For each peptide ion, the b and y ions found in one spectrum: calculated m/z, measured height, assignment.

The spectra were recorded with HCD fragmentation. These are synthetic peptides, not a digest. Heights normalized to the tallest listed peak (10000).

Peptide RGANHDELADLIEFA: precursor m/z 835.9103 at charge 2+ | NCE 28
237.123(1207) "y2"
366.166(336) "y3"
447.215(1057) "b8^2"
479.250(235) "y4"
482.733(726) "b9^2"
536.269(238) "b5"
540.247(10000) "b10^2"
596.789(9849) "b11^2"
651.296(394) "b6"
653.331(3340) "b12^2"
717.852(9297) "b13^2"
791.386(1729) "b14^2"
893.422(625) "b8"
964.460(674) "b9"
1079.486(1157) "b10"
1192.571(1493) "b11"
1305.655(1896) "b12"
1434.697(767) "b13"

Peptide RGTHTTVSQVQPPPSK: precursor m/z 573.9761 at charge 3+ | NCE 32
147.113(566) "y1"
234.145(469) "y2"
263.155(352) "y5^2"
277.146(1098) "b5^2"
327.670(1394) "b6^2"
331.198(1633) "y3"
377.204(964) "b7^2"
420.720(782) "b8^2"
428.250(2949) "y4"
452.236(990) "b4"
484.749(3264) "b9^2"
525.303(10000) "y5"
534.283(1322) "b10^2"
553.284(507) "b5"
598.313(1191) "b11^2"
653.362(421) "y6"
654.332(895) "b6"
752.430(534) "y7"
753.400(1223) "b7"
840.432(645) "b8"
880.489(298) "y8"
967.521(1376) "y9"
968.491(2084) "b9"
1066.589(501) "y10"
1067.559(885) "b10"

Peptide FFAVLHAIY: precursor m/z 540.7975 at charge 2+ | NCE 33
182.081(5371) "y1"
295.144(7432) "b2"
358.200(1465) "b6^2"
366.181(2632) "b3"
393.719(1053) "b7^2"
465.250(765) "b4"
503.261(4780) "y4"
616.345(2715) "y5"
715.414(3120) "y6"
786.430(10000) "b7"
786.451(10000) "y7"
899.514(1027) "b8"
933.519(2122) "y8"

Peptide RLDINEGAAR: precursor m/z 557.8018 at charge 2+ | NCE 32
175.119(7935) "y1"
246.156(432) "y2"
270.192(1068) "b2"
317.193(254) "y3"
371.198(1145) "b6^2"
374.215(5996) "y4"
385.219(9868) "b3"
399.709(1421) "b7^2"
435.227(459) "b8^2"
498.303(792) "b4"
503.257(672) "y5"
612.346(1488) "b5"
617.300(1440) "y6"
730.384(10000) "y7"
741.389(3625) "b6"
798.410(2595) "b7"
845.411(2693) "y8"
869.448(3770) "b8"
940.485(4236) "b9"
958.495(5342) "y9"

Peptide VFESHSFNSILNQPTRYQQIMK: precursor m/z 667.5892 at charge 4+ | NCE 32
147.113(10000) "y1"
247.144(3008) "b2"
278.153(5347) "y2"
582.813(4673) "y9^2"
647.354(1542) "y5"
703.864(4390) "y11^2"
735.713(1997) "y18^3"
760.406(6089) "y12^2"
807.737(1711) "y20^3"
816.948(2113) "y13^2"
851.415(2507) "b15^2"
856.760(2429) "y21^3"
860.464(3354) "y14^2"
917.486(2556) "y15^2"
1034.536(2949) "y17^2"
1164.619(3530) "y9"

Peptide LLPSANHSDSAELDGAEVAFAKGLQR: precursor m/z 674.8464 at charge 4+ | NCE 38
175.119(2781) "y1"
227.175(2485) "b2"
301.193(732) "y5^2"
303.178(454) "y2"
336.711(493) "y6^2"
410.245(1700) "y7^2"
445.764(1790) "y8^2"
473.283(4602) "y4"
495.298(1287) "y9^2"
559.819(1227) "y10^2"
595.338(405) "y11^2"
601.378(3672) "y5"
623.849(1641) "y12^2"
672.415(5654) "y6"
681.362(1716) "y13^2"
737.904(395) "y14^2"
802.426(781) "y15^2"
819.484(8325) "y7"
890.521(10000) "y8"
989.589(3660) "y9"
1118.632(2234) "y10"
1189.669(707) "y11"
1246.690(1105) "y12"
1361.717(1409) "y13"

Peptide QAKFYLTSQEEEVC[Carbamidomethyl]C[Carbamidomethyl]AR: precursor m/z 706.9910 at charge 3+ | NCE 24
175.119(2605) "y1"
246.156(1024) "y2"
333.147(1522) "y5^2"
406.187(4080) "y3"
566.217(10000) "y4"
590.740(1278) "y9^2"
598.801(2046) "b10^2"
638.330(1366) "b5"
663.322(3838) "b11^2"
665.286(8413) "y5"
727.844(2576) "b12^2"
751.414(1863) "b6"
794.328(6621) "y6"
852.461(3777) "b7"
857.393(1093) "b14^2"
923.371(7109) "y7"
939.493(1696) "b8"
1052.414(5781) "y8"
1067.552(1221) "b9"
1180.472(1190) "y9"